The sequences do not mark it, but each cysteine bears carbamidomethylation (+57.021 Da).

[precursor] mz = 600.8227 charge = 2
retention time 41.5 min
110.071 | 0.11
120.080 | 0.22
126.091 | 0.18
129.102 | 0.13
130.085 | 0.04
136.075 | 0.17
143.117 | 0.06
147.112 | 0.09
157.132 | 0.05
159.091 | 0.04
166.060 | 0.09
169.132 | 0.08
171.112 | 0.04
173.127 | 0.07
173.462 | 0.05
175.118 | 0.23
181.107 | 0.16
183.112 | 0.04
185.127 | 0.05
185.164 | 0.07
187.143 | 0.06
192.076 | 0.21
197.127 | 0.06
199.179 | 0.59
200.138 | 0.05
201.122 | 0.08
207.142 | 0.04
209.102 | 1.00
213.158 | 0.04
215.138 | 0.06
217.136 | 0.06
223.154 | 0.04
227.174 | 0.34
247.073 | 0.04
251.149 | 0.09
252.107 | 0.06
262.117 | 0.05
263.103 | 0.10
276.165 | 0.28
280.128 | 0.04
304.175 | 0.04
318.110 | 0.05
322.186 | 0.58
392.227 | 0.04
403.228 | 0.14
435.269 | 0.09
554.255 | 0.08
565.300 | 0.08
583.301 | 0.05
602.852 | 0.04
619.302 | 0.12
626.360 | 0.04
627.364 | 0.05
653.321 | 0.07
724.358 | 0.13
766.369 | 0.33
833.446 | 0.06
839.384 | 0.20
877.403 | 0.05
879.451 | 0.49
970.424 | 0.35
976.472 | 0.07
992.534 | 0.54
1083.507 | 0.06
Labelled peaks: 175.118: y1, 403.228: y3, 619.302: y5, 766.369: y6, 879.451: y7, 992.534: y8, 565.300: y9++, 209.102: b2, 322.186: b3, 435.269: b4, 304.175: b3-H2O, 181.107: a2, 199.179: LL-CO internal, 223.154: HL-CO internal, 227.174: LL internal, 251.149: HL internal, 110.071: imm. H, 120.080: imm. F
Proposed sequence: AHLLFTDLDR
Conf.: confident
Could also be: none
PTMs: none | Chemical formula: C54H85N15O16 | Calculated monoisotopic mass: 1199.6299 Da | Explained intensity: 58% | Bonds covered: 7 of 9 | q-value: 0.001 | Measured neutral mass: 1199.631 Da | Order not fixed by the main ion series: T6-D7, L8-D9

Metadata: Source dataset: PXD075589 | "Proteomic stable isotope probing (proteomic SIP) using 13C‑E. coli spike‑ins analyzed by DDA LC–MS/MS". Benchmarking of proteomic stable isotope probing: peptides from E. coli grown with defined 13C enrichment (2%, 5%, 50%) were spiked into mouse fecal microbiome peptides at 10:1 or 100:1 ratios, in triplicate. The aim was to assess detection and atom% quantification of labeled peptides in a complex community background. Sample conditions: organism: mouse gut microbiome with Escherichia coli spike-in; material: feces peptides spiked with E. coli peptides; treatment: 13C-labeled E. coli peptide spike-in; dose: 50 atom% 13C. The digestion used trypsin. Recorded with HCD fragmentation (instrument: Orbitrap Fusion).